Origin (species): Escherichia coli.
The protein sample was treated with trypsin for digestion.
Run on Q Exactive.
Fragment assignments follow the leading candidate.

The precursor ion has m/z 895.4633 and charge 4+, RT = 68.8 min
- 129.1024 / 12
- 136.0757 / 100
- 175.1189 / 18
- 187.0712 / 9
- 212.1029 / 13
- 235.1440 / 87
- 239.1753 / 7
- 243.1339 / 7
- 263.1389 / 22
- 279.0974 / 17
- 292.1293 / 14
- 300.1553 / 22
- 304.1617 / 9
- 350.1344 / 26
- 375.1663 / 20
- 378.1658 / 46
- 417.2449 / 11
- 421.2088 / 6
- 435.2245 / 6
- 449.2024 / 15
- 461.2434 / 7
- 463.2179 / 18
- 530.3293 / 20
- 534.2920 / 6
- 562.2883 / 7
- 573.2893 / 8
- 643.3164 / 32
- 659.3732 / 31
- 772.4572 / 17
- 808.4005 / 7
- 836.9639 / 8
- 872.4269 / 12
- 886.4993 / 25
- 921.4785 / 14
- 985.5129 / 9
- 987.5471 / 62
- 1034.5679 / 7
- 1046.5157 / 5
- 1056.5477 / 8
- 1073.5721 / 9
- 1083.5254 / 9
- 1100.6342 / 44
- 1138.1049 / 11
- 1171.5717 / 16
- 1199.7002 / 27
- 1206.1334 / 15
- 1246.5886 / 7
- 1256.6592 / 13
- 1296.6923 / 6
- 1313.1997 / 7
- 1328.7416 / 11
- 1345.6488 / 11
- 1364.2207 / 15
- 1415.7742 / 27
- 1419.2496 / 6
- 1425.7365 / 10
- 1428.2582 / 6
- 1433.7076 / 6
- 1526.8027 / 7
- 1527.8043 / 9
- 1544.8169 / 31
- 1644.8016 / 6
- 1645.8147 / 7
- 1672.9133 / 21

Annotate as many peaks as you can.
y1 at 175.1189, y2 at 304.1617, y3 at 417.2449, y4 at 530.3293, y5 at 659.3732, y6 at 772.4572, y7 at 886.4993, y8 at 987.5471, y9 at 1100.6342, y10 at 1199.7002, y11 at 1328.7416, y12 at 1415.7742, y13 at 1544.8169, y14 at 1672.9133, y14++ at 836.9639, y18++ at 1073.5721, y21++ at 1206.1334, y22++ at 1256.6592, y23++ at 1313.1997, b2 at 263.1389, b3 at 378.1658, b4 at 449.2024, b5 at 562.2883, b13 at 1433.7076, b15 at 1644.8016, y13-H2O at 1526.8027, y25-NH3++ at 1419.2496, b12-NH3 at 1345.6488, a2 at 235.1440, a4 at 421.2088, a5 at 534.2920, internal-DA at 187.0712, internal-PN at 212.1029, internal-LE at 243.1339, internal-YD at 279.0974, internal-YQ at 292.1293, internal-DAL at 300.1553, internal-YDA at 350.1344, internal-PNY at 375.1663, internal-YDAL at 463.2179, immonium Y at 136.0757, y13-H2O iso1 at 1527.8043, b15 iso1 at 1645.8147

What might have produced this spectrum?
VYDALYQTITHGAPNYVKESEVLTNLEILER - 99%